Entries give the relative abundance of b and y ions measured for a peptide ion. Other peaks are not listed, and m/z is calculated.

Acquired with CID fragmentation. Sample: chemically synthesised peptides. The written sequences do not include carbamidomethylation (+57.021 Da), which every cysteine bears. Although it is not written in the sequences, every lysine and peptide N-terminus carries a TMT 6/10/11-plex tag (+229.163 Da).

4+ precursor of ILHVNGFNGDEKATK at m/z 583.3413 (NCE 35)
297.202	290	b3(2+)
343.254	90	b1
346.736	110	b4(2+)
376.276	100	y1
402.908	20	y7(3+)
403.758	330	b5(2+)
432.269	230	b6(2+)
440.922	10	y8(3+)
453.313	130	y4(2+)
456.338	360	b2
477.323	110	y2
489.945	40	y9(3+)
505.803	100	b7(2+)
508.952	100	y10(3+)
517.834	639	y5(2+)
546.967	60	y11(3+)
548.361	150	y3
562.824	310	b8(2+)
575.348	430	y6(2+)
591.335	40	b9(2+)
593.397	480	b3
595.002	100	b12(3+)
603.858	609	y7(2+)
618.681	40	b13(3+)
625.676	20	y13(3+)
648.849	230	b10(2+)
652.363	100	b14(3+)
660.880	999	y8(2+)
663.370	20	y14(3+)
692.466	100	b4
713.370	60	b11(2+)
734.414	280	y9(2+)
762.925	719	y10(2+)
806.509	20	b5
819.946	979	y11(2+)
863.530	10	b6
869.480	80	y12(2+)
1010.598	10	b7

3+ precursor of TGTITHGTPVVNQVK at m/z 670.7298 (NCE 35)
331.218	40	b1
359.226	90	y4(2+)
376.276	509	y1
388.239	20	b2
408.761	50	y5(2+)
420.742	170	b6(2+)
449.253	330	b7(2+)
458.295	30	y6(2+)
475.344	390	y2
489.287	40	b3
499.777	829	b8(2+)
506.821	360	y7(2+)
548.303	90	b9(2+)
557.345	80	y8(2+)
585.856	70	y9(2+)
597.838	579	b10(2+)
602.371	160	b4
603.403	290	y3
647.372	999	b11(2+)
654.385	719	y10(2+)
703.419	260	b5
704.909	330	y11(2+)
717.446	549	y4
761.451	60	y12(2+)
768.423	500	b13(2+)
811.975	200	y13(2+)
816.514	390	y5
817.957	320	b14(2+)
840.478	220	b6
897.499	60	b7
915.582	100	y6
998.547	250	b8
1012.635	450	y7
1095.600	20	b9
1113.683	60	y8
1170.704	80	y9
1194.668	10	b10

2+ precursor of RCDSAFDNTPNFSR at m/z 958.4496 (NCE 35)
386.271	60	b1
541.250	20	b7(2+)
546.302	10	b2
620.315	80	y5
661.329	450	b3
721.363	40	y6
748.361	20	b4
754.344	40	b11(2+)
819.398	60	b5
827.878	10	b12(2+)
835.406	999	y7
871.394	90	b13(2+)
966.466	30	b6
1081.493	879	b7
1097.501	20	y9
1168.538	30	y10
1195.536	40	b8
1255.570	519	y11
1296.584	30	b9
1370.597	30	y12
1507.680	10	b11
1530.628	40	y13
1741.780	30	b13

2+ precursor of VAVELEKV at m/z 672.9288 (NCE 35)
329.239	320	b1
359.239	10	y4(2+)
400.276	370	b2
473.295	20	y6(2+)
475.344	360	y2
499.344	280	b3
604.387	180	y3
614.389	999	b7(2+)
628.387	470	b4
717.471	330	y4
741.471	170	b5
846.513	420	y5
870.513	360	b6
945.582	330	y6
1016.619	609	y7

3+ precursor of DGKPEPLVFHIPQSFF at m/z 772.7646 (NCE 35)
313.155	40	y2
345.197	40	b1
380.242	20	b3(2+)
493.290	70	b5(2+)
598.358	80	b7(2+)
625.298	390	y5
647.892	140	b8(2+)
721.426	220	b9(2+)
738.382	50	y6
759.477	10	b3
789.956	629	b10(2+)
846.498	999	b11(2+)
875.441	10	y7
959.054	10	b13(2+)
985.572	30	b5
986.548	40	y15(2+)
1022.509	20	y8
1294.777	20	b8
1331.715	20	y11
1441.846	30	b9

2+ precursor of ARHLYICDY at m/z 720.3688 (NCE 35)
354.229	20	b4(2+)
435.761	110	b5(2+)
457.139	60	y3
492.218	70	y7(2+)
570.223	10	y4
572.318	90	b7(2+)
594.367	30	b3
629.832	999	b8(2+)
707.451	40	b4
870.515	40	b5
983.599	60	b6

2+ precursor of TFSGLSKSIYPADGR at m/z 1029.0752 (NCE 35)
331.218	20	b1
478.286	10	b2
515.257	200	y5
565.318	20	b3
590.361	20	b7(2+)
618.351	150	y9(2+)
622.340	50	b4
633.877	40	b8(2+)
661.867	20	y10(2+)
678.321	110	y6
690.419	90	b9(2+)
718.409	40	y11(2+)
735.424	60	b5
746.920	50	y12(2+)
771.950	110	b10(2+)
790.436	40	y13(2+)
791.405	30	y7
822.456	30	b6
855.995	20	b12(2+)
863.970	40	y14(2+)
878.437	110	y8
913.509	230	b13(2+)
942.019	90	b14(2+)
1179.714	70	b7
1235.695	30	y9
1266.746	70	b8
1322.727	50	y10
1379.830	140	b9
1435.811	30	y11
1492.832	70	y12
1542.893	430	b10
1579.864	50	y13
1710.983	10	b12
1726.932	70	y14
1826.010	999	b13
1883.031	50	b14

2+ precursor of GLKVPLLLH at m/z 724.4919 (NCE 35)
248.168	20	y4(2+)
269.161	30	y2
382.245	30	y3
428.805	60	b4(2+)
477.331	20	b5(2+)
495.329	10	y4
533.873	150	b6(2+)
581.400	20	y8(2+)
590.415	619	b7(2+)
592.382	120	y5
646.957	999	b8(2+)
691.450	100	y6
757.534	40	b3
856.602	150	b4
953.655	10	b5
1048.708	30	y7
1066.739	60	b6
1179.823	90	b7
1292.907	350	b8

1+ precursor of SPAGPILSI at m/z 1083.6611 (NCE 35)
317.202	40	b1
485.292	190	b3
542.355	300	y5
599.376	60	y6
639.366	60	b5
670.413	10	y7
752.450	669	b6
767.466	999	y8
865.534	979	b7
952.567	480	b8

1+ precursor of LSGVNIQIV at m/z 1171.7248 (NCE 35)
343.254	10	b1
430.286	30	b2
487.308	50	b3
586.376	110	b4
700.419	330	b5
742.446	20	y7
813.503	380	b6
829.478	10	y8
941.562	729	b7
1054.646	999	b8

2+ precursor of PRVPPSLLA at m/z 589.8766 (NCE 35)
203.139	30	y2
340.226	10	b4(2+)
388.753	30	b5(2+)
432.269	130	b6(2+)
483.324	40	b2
488.811	470	b7(2+)
500.308	10	y5
545.353	999	b8(2+)
582.393	50	b3
597.361	70	y6
863.530	80	b6
976.614	260	b7

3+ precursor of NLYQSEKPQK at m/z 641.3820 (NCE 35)
188.642	10	y1(2+)
344.213	180	b1
376.276	340	y1
457.297	180	b2
479.826	709	y4(2+)
504.334	60	y2
544.347	100	y5(2+)
587.863	290	y6(2+)
601.387	999	y3
620.361	220	b3
651.893	120	y7(2+)
661.379	729	b7(2+)
709.906	30	b8(2+)
733.424	310	y8(2+)
748.419	190	b4
773.935	140	b9(2+)
789.966	390	y9(2+)
835.451	110	b5
958.645	70	y4
964.494	340	b6
1174.720	20	y6
1321.752	40	b7

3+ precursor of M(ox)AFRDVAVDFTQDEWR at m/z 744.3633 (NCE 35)
361.198	444	y2
376.210	222	b4(2+)
490.241	444	y3
625.824	999	b9(2+)
699.358	444	b10(2+)
733.326	222	y5
834.374	111	y6
871.424	666	b13(2+)
927.942	111	y15(2+)
935.946	666	b14(2+)
981.442	555	y7
1028.985	111	b15(2+)
1036.545	333	b7

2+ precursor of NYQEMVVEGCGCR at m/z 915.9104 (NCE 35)
335.150	40	y2
344.213	170	b1
392.171	40	y3
468.705	10	y8(2+)
507.276	210	b2
552.202	80	y4
609.223	999	y5
635.335	250	b3
662.776	100	y11(2+)
738.266	330	y6
744.307	120	y12(2+)
764.378	639	b4
837.334	569	y7
895.418	929	b5
936.403	290	y8
994.487	829	b6
1067.443	529	y9
1093.555	559	b7
1196.486	290	y10
1222.598	669	b8
1279.619	80	b9
1324.544	220	y11
1439.650	70	b10
1487.608	280	y12
1496.671	30	b11
1656.702	70	b12